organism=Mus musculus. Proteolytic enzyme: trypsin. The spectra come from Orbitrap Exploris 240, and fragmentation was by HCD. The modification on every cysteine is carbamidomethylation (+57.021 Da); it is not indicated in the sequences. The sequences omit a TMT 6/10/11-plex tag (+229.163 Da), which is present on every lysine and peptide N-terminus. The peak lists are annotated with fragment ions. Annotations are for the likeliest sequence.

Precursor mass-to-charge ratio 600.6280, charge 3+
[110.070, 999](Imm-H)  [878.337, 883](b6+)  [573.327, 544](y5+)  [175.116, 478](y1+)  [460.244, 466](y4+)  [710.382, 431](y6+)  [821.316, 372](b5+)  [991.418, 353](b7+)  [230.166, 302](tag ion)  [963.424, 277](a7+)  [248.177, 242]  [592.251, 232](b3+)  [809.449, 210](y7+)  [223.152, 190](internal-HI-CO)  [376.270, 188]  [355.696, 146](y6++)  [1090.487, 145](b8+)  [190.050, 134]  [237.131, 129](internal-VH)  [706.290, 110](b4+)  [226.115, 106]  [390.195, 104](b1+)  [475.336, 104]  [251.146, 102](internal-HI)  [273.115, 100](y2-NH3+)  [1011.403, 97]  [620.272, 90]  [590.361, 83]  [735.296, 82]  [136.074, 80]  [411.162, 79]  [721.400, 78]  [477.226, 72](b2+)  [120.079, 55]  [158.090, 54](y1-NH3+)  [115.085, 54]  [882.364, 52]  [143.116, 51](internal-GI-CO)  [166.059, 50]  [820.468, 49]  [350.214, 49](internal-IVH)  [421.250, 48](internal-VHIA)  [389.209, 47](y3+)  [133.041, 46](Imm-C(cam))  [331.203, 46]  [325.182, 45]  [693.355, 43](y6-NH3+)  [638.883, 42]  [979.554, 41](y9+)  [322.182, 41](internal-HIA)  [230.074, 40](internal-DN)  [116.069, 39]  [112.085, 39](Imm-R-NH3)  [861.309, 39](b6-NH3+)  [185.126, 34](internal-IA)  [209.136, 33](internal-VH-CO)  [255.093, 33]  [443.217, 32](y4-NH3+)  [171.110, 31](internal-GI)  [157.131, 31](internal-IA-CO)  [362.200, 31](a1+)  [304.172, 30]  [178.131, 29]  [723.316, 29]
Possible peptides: {"CSDNDGIVHIAVDR": 0.99}
Molecular formula: C71[13C]4H123N22[15N]O26S; Theoretical neutral mass: 1798.8835 Da; Error: -11.8 ppm; Explained intensity: 79%; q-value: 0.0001; Source protein: Inner nuclear membrane protein Man1 (Lemd3, Q9WU40); Residues: 824-837; Species: Mus musculus; Residues whose order the peaks leave open: V12-D13